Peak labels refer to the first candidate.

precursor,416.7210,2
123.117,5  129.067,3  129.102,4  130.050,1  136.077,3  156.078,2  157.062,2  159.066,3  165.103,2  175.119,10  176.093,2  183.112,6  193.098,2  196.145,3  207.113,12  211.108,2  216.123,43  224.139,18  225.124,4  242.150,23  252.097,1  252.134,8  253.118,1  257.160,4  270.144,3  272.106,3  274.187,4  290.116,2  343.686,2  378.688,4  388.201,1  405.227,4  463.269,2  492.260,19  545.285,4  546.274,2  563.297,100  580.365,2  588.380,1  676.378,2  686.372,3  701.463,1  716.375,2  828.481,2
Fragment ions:
- y1, 175.119
- y2, 274.187
- y3, 405.227
- y4, 492.260
- y5, 563.297
- y6, 676.378
- b1, 157.062
- b2, 270.144
- y2-NH3, 257.160
- y3-NH3, 388.201
- y5-H2O, 545.285
- y5-NH3, 546.274
- b2-H2O, 252.134
- b2-NH3, 253.118
- a1, 129.067
- a2, 242.150
- int ASM-H2O, 272.106
- int ASM, 290.116
Top candidate: (ac)-NIASMVR
Posterior probability: 0.99
Mods: acetylation on the N-terminus; Formula: C34H61N11O11S; Share of listed intensity explained: 60%; Taxon: Homo sapiens; Measured neutral mass: 831.427 Da; Residues whose order the peaks leave open: none

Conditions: This sample is of Homo sapiens origin. The proteins underwent trypsin digestion. The method of fragmentation was HCD.